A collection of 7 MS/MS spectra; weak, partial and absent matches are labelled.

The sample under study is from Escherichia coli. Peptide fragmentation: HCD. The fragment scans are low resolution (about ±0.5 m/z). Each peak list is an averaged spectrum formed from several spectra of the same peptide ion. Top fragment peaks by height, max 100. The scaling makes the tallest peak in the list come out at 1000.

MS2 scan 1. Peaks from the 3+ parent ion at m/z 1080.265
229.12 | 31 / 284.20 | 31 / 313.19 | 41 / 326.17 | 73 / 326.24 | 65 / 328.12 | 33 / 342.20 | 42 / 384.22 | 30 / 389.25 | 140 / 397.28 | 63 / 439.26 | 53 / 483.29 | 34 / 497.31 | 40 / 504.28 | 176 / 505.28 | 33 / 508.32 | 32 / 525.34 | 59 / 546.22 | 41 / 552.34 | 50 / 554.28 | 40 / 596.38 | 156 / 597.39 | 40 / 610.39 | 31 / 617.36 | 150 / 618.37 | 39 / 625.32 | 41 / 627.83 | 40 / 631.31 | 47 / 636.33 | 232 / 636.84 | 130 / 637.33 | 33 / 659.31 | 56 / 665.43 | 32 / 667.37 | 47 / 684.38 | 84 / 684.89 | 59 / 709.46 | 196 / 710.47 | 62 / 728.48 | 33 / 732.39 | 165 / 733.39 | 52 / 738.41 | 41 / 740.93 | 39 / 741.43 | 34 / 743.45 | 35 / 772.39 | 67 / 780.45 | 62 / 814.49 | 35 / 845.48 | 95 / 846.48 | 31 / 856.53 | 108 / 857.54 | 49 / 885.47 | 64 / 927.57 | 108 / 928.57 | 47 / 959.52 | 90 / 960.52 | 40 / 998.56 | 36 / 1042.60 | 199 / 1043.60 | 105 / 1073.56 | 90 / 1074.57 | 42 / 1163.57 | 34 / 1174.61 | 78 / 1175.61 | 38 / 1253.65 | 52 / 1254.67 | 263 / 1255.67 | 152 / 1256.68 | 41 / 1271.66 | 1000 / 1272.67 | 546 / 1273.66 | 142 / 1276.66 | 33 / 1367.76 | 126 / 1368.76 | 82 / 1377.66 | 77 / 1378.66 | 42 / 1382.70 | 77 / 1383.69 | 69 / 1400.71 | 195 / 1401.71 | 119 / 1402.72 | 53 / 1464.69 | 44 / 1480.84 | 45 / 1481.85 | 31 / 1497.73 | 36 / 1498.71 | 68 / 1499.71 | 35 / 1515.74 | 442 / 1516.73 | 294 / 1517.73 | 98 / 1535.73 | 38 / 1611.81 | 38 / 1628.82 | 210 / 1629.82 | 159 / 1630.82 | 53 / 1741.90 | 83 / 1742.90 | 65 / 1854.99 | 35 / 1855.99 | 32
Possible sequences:
  IIIAIDAGHGGQDPGAIGPGGTREKNVTIAIAR [about even]
Fragment matches: 636.33 [y11^2+], 1042.60 [y32^3+], 709.46 [b23^3+], 229.12 [y2-NH3], 342.20 [y3-NH3], 525.34 [y5-H2O]

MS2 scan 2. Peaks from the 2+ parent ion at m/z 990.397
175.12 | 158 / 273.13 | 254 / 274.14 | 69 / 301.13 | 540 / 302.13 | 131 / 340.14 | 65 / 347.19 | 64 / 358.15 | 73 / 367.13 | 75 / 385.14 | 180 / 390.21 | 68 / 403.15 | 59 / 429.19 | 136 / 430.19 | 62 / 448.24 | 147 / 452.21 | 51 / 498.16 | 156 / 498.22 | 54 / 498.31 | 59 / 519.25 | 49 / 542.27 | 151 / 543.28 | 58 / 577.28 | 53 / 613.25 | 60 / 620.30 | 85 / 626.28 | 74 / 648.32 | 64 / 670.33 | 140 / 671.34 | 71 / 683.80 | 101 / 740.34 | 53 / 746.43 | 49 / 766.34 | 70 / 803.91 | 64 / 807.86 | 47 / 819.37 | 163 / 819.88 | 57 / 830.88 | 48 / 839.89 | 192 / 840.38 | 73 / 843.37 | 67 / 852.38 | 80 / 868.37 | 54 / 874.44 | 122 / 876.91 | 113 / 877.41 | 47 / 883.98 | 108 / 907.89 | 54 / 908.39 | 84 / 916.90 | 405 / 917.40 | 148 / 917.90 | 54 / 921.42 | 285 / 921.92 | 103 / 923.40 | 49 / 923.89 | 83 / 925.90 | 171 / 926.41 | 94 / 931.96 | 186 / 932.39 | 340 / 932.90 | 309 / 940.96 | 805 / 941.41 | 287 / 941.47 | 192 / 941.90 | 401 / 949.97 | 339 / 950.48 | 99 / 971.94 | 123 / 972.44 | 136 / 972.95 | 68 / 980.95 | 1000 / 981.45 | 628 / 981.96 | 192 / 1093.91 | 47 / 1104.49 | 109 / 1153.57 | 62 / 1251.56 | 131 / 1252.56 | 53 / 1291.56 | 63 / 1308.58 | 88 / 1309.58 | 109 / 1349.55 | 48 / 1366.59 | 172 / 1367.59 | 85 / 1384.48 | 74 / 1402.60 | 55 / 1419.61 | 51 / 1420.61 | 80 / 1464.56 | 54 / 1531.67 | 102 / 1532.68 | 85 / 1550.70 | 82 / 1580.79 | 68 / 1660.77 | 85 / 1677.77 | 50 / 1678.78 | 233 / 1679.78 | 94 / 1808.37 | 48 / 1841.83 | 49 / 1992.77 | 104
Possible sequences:
  EDGTIDFDDGS[Phospho]KTENTR [more likely than not]
  EDGTIDFDDGSKT[Phospho]ENTR [less likely]
Localization is not certain.
Fragment matches (best match): 175.12 [y1], 390.21 [y3], 519.25 [y4], 620.30 [y5], 972.44 [y8], 1349.55 [y11], 1464.56 [y12], 1678.78 [y14], 839.89 [y14^2+], 868.37 [y15^2+], 925.90 [y16^2+], 403.15 [b4], 874.44 [y8-H3PO4], 1104.49 [y10-H3PO4], 1251.56 [y11-H3PO4], 626.28 [y11-H3PO4^2+], 1366.59 [y12-H3PO4], 683.80 [y12-H3PO4^2+], 740.34 [y13-H3PO4^2+], 1580.79 [y14-H3PO4], 1660.77 [y14-H2O], 830.88 [y14-H2O^2+], 819.37 [y15-H3PO4^2+], 876.91 [y16-H3PO4^2+], 916.90 [y16-H2O^2+], 385.14 [b4-H2O], 498.16 [b5-H2O], 613.25 [b6-H2O], 803.91 [b15-H3PO4^2+], 940.96 [precursor-H3PO4^2+], 980.95 [precursor-H2O^2+], 1252.56 [y11-H3PO4 isotope], 1367.59 [y12-H3PO4 isotope], 1679.78 [y14 isotope]

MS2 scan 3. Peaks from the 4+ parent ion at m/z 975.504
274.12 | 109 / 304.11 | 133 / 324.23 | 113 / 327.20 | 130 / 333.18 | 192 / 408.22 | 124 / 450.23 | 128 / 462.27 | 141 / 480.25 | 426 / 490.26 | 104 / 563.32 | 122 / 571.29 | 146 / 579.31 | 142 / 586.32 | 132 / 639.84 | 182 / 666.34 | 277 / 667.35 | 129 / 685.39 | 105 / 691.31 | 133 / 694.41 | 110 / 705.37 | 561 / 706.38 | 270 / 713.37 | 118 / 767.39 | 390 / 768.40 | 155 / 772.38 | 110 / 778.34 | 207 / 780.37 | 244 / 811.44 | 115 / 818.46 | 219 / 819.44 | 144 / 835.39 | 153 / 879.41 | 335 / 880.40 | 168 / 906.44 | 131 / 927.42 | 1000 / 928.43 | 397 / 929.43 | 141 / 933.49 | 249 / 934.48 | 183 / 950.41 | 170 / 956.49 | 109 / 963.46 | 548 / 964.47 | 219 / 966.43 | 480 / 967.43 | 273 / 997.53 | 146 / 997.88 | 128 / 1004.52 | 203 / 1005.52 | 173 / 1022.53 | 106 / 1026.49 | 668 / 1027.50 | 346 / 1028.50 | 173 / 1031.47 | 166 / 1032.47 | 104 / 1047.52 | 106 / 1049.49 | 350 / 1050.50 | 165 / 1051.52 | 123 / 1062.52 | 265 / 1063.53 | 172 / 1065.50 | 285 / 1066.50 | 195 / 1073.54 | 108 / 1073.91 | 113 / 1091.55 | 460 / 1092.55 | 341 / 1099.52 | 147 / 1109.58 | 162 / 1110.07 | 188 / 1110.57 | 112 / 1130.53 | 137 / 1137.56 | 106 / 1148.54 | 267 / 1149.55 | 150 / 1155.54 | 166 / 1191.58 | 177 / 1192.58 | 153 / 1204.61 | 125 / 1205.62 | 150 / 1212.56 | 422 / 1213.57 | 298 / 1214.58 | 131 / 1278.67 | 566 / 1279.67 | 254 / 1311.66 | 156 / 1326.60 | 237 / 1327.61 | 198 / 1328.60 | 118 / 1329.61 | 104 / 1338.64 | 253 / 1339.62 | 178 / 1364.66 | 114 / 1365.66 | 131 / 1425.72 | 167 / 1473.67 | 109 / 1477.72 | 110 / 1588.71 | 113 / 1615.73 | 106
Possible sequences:
  EQPILLLDEPFSALDPALRQEMLTLVSTSC[Carbamidomethyl]QQQK [highly likely]
Explained intensity: 21%
Order not shown by the fragments: E1-L6, L7-P10, F11-D15, P16-L23, T24-L25, C30-K34
Fragment matches: 691.31 [y5], 778.34 [y6], 879.41 [y7], 966.43 [y8], 1065.50 [y9], 1279.67 [y11], 1109.58 [y19^2+], 694.41 [b6], 1148.54 [b10], 1047.52 [y9-H2O], 450.23 [b4-H2O], 563.32 [b5-H2O], 1278.67 [b11-NH3], 1365.66 [b12-NH3], 327.20 [a3], 1425.72 [a13], 880.40 [y7 isotope], 967.43 [y8 isotope], 1066.50 [y9 isotope], 1149.55 [b10 isotope]

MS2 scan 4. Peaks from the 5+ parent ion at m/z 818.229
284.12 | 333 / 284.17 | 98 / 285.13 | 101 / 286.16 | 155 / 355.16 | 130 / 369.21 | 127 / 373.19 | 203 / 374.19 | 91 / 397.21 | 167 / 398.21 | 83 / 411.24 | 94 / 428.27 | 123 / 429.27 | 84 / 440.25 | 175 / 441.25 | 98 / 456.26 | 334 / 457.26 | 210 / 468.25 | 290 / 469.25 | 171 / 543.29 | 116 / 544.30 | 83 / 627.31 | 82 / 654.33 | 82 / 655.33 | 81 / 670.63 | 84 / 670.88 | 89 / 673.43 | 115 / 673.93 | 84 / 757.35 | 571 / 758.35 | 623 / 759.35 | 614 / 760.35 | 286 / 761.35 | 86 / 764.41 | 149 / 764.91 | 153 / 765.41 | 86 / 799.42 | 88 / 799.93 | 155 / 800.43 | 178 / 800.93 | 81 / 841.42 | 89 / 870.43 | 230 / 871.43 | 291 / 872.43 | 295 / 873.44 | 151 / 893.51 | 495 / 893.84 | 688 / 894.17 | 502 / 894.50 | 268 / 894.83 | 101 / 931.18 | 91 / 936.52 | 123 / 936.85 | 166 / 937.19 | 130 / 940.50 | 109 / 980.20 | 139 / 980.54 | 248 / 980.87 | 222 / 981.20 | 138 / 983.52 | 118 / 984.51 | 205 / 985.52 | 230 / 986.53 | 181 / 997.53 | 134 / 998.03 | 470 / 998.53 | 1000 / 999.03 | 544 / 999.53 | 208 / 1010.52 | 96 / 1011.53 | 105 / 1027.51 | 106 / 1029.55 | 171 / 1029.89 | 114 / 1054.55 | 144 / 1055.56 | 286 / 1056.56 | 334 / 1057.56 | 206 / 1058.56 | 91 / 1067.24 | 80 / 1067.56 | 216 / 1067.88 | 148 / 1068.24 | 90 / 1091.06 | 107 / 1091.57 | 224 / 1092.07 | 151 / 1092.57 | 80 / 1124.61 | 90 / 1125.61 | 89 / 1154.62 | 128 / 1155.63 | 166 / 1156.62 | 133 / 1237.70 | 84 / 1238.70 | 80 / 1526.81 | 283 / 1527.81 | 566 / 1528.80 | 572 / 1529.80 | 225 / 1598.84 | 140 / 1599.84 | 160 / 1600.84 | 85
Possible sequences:
  DTASGIETLNFMEPQSAADLIRDEHPQIIATILVHLK [highly likely]
Explained intensity: 16%
Order not shown by the fragments: D1-L9, N10-E13, P14-L20, I21-V34, H35-K37
Fragment matches: 397.21 [y3], 998.53 [y17^2+], 893.84 [y24^3+], 1067.24 [y28^3+], 757.35 [b8-H2O], 870.43 [b9-H2O], 985.52 [b10-NH3], 986.53 [b10-NH3 isotope]

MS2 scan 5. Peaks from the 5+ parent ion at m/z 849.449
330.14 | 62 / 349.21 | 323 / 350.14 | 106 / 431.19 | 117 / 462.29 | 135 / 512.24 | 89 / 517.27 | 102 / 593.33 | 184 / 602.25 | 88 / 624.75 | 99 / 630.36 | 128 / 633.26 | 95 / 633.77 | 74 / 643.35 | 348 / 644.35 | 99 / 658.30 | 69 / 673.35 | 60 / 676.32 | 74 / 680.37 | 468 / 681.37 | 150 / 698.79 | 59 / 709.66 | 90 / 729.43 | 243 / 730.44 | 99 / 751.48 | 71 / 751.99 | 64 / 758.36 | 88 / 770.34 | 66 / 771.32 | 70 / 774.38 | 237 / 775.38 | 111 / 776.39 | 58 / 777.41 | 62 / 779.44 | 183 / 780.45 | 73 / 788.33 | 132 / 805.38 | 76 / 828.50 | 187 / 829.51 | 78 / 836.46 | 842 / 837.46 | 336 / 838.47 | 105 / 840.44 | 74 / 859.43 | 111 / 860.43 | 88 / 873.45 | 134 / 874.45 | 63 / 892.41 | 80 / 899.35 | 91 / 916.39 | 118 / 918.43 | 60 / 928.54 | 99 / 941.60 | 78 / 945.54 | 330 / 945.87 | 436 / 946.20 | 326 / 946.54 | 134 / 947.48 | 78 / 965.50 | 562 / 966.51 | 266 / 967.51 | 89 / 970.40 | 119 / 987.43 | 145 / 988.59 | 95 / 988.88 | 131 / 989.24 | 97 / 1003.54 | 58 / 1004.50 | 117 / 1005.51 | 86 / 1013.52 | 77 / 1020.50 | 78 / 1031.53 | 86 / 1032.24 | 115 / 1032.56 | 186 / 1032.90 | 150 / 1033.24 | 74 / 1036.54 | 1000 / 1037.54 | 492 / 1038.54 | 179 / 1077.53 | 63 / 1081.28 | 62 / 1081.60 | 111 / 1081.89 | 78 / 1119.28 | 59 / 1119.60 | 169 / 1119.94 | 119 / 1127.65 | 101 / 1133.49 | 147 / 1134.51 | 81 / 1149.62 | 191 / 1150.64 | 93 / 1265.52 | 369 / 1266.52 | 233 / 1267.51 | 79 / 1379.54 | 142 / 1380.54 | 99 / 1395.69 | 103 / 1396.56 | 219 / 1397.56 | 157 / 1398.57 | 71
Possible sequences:
  DTASGIETLNFMEPQSAADLIRDEHPQIIATILVHLKR [highly likely]
Explained intensity: 10%
Order not shown by the fragments: D1-L9, P14-D19, L20-H25, P26-R38
Fragment matches: 751.48 [y13^2+], 1133.49 [y19^2+], 945.87 [y25^3+], 988.88 [y26^3+], 1081.60 [y28^3+], 1119.60 [y29^3+], 1149.62 [b11], 1032.56 [y27^3+ or y9-H2O], 1150.64 [b11 isotope]

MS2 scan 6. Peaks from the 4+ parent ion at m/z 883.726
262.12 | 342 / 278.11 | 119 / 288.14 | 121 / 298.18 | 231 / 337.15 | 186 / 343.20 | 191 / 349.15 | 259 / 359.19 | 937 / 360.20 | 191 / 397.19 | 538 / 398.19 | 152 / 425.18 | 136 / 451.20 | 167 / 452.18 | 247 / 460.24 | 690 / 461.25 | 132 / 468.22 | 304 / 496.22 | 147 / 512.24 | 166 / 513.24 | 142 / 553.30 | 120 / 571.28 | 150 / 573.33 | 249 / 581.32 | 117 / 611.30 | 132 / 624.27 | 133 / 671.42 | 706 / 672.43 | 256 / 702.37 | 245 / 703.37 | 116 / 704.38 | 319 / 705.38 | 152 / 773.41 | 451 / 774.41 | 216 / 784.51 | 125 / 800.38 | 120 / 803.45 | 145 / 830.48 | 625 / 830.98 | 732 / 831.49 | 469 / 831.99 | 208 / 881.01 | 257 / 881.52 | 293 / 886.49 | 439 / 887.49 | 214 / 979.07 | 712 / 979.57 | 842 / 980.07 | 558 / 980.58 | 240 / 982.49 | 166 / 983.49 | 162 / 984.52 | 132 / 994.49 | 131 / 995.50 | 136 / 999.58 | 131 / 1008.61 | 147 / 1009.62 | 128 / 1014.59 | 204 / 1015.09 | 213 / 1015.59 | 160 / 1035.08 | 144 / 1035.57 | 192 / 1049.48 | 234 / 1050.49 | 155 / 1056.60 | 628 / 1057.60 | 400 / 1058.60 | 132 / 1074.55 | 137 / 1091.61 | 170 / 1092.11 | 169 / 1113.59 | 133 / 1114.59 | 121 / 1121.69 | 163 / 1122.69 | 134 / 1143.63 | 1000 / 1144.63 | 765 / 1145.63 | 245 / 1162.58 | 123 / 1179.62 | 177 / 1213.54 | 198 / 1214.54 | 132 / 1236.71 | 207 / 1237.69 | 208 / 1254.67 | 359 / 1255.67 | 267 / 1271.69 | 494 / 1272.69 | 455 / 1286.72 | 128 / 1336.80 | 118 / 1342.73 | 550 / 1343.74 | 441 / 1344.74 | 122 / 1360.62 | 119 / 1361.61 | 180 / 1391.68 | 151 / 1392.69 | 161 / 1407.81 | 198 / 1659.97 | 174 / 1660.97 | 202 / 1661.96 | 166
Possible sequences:
  ELAKEFLENYLLTDEGLEAVN[Deamidated]KDKPLGAVALK [highly likely]
Explained intensity: 18%
Order not shown by the fragments: E1-E5, F6-E8, Y10-V20, N21-P25, L26-K32
Fragment matches: 671.42 [y7], 1254.67 [y12], 1286.72 [y24^2+], 571.28 [b5], 1074.55 [b9], 994.49 [y10-NH3], 1121.69 [y11-H2O], 1236.71 [y12-H2O], 1336.80 [y13-NH3], 425.18 [b4-NH3], 553.30 [b5-H2O], 1056.60 [b9-H2O], 803.45 [a7], 1035.08 [y20^2+ or b28^3+], 1237.69 [b10 or y12-NH3], 1407.81 [y26^2+ or y14-NH3], 672.43 [y7 isotope], 1057.60 [b9-H2O isotope], 1122.69 [y11-H2O isotope], 1255.67 [y12 isotope]

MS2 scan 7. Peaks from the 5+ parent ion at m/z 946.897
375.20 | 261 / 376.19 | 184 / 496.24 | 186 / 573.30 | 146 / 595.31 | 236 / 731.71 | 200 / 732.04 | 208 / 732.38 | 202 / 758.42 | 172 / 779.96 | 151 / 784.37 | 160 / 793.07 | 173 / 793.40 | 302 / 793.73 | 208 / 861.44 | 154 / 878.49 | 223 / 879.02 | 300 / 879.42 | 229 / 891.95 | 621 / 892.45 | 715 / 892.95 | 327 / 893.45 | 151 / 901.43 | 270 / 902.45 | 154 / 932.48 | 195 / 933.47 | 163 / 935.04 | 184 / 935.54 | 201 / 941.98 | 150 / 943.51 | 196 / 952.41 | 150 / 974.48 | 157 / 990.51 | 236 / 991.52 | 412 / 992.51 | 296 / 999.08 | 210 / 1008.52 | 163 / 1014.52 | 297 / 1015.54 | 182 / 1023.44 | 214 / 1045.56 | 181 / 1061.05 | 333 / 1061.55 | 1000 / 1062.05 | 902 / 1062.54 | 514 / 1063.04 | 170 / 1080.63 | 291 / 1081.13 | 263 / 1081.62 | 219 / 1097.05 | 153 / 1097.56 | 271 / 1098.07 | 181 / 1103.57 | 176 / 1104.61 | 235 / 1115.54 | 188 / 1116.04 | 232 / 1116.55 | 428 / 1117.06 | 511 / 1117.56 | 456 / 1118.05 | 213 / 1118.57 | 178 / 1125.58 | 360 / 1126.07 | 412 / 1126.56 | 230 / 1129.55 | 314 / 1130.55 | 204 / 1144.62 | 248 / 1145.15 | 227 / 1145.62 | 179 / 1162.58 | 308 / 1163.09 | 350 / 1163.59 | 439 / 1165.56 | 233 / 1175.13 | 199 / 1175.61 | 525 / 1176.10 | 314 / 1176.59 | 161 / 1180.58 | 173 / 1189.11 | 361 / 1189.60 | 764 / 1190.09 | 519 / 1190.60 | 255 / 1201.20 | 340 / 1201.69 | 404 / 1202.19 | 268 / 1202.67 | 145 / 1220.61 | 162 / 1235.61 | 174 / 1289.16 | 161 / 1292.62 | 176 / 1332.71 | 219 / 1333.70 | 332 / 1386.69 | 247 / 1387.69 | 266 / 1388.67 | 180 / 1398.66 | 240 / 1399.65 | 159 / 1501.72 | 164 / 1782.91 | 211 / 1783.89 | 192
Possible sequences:
  ELHHAIELAQQSGDLDAESN[Deamidated]AVLQYQIAVTEAAHNVVLLHLLR [more likely than not]
  ELHHAIELAQQSGDLDAESNAVLQYQIAVTEAAHN[Deamidated]VVLLHLLR [less likely]
Localization is not certain.
Fragment matches (best match): 793.40 [y14^2+], 878.49 [y16^2+], 935.04 [y17^2+], 999.08 [y18^2+], 1144.62 [y20^2+], 1201.20 [y21^2+], 1387.69 [y25^2+], 1014.52 [b9], 879.42 [b16^2+], 1116.04 [b21^2+], 1165.56 [b22^2+], 1126.07 [b31^3+], 1398.66 [b39^3+], 1080.63 [b20^2+ or y19^2+], 1125.58 [y31^3+ or b10-NH3], 1015.54 [b9 isotope]